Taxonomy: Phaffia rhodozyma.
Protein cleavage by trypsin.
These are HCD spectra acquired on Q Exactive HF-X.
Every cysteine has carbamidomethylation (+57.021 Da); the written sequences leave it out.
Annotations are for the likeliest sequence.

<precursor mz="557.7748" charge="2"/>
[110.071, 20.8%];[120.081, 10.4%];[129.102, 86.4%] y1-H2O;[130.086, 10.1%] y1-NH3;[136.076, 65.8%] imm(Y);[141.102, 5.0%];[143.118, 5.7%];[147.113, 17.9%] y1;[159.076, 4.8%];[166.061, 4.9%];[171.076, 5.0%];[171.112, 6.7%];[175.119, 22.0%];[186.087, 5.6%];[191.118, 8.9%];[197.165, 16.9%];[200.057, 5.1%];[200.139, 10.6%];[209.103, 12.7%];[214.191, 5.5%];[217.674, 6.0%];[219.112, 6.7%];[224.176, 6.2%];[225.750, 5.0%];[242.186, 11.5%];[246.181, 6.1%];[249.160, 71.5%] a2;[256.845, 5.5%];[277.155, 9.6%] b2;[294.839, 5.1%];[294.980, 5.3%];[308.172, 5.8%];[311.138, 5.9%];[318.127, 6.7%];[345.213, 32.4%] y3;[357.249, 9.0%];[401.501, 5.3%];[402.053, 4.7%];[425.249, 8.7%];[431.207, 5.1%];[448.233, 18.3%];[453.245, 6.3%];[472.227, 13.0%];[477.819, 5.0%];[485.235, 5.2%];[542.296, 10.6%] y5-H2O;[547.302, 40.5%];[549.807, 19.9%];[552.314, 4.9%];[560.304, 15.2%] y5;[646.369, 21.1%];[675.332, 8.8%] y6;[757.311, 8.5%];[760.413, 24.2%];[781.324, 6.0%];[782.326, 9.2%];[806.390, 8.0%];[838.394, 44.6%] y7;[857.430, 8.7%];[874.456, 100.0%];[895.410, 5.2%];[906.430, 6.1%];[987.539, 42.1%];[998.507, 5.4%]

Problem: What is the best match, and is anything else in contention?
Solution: YIYDSQPTK
Certainty: 99%
Apparently also in the isolation window: KINNVVLCR [z=2] - y1 175.119, b2 242.186, y3 448.233, y4 547.302, y5 646.369, y6 760.413, y7 874.456, y8 987.539